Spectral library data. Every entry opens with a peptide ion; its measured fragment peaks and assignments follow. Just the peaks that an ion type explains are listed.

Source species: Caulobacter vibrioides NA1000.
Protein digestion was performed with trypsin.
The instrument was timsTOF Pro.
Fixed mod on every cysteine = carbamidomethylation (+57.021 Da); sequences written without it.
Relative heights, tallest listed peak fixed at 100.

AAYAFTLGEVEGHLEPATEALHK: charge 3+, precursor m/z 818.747
[306.145, 26] (b3)|[377.182, 27] (b4)|[382.178, 6] (int YAF)|[453.210, 3] (int AYAF)|[468.294, 3] (y4)|[496.256, 10] (a5)|[524.250, 23] (b5)|[597.336, 4] (y5)|
[607.290, 16] (b6-H2O)|[623.336, 7] (y11²⁺)|[625.295, 14] (b6)|[651.842, 7] (y12²⁺)|[720.371, 7] (b7-H2O)|[738.382, 11] (b7)|[756.902, 3] (y14-H2O²⁺)|[785.889, 4] (b15-H2O²⁺)|
[812.747, 10] (parent-H2O³⁺)|[830.418, 12] (y15²⁺)|[866.467, 18] (y8)|[995.508, 3] (y9)|[1075.056, 12] (y20²⁺)|[1156.577, 10] (y21²⁺)|[1659.823, 13] (y15)|[1716.857, 79] (y16)|
[1812.932, 5] (y17-NH3)|[1829.944, 42] (y17)|[1912.982, 7] (y18-H2O)|[1930.981, 78] (y18)|[2078.051, 100] (y19)
P(correct): 0.99